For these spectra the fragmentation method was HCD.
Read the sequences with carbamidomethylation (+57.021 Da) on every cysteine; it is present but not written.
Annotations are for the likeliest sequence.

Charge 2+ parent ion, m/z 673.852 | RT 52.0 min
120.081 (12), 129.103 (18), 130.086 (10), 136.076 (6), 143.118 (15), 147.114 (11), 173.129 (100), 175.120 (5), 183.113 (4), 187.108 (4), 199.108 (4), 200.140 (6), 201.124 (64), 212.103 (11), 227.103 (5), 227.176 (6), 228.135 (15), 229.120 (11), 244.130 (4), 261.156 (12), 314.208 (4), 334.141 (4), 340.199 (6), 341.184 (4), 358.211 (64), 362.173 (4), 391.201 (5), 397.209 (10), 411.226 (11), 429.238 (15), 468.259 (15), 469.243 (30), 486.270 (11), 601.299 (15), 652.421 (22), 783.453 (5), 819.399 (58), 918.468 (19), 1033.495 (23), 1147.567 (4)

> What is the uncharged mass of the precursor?
First m/z − 1.00728, then × 2: 1345.689 Da.

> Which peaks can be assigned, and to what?
y1	147.11
y2	261.16
y3	358.21
y4	486.27
y5	601.30
y7	819.40
y8	918.47
y9	1033.50
b2	201.12
b3	314.21
b4	429.24
y1-18	129.10
y1-17	130.09
y2-17	244.13
y3-18	340.20
y3-17	341.18
y4-18	468.26
y4-17	469.24
b2-18	183.11
b4-18	411.23
a2	173.13
internal-PN	212.10
internal-LL	227.18
internal-LN[Deamidated]	229.12
internal-FAD	334.14
internal-N[Deamidated]VF	362.17
immonium F	120.08

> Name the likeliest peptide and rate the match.
SLLN[Deamidated]VFADQPNK (confidence 99%)

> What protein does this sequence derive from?
AMSH-like protease (STAMBPL1, Q96FJ0), residues 221 to 232.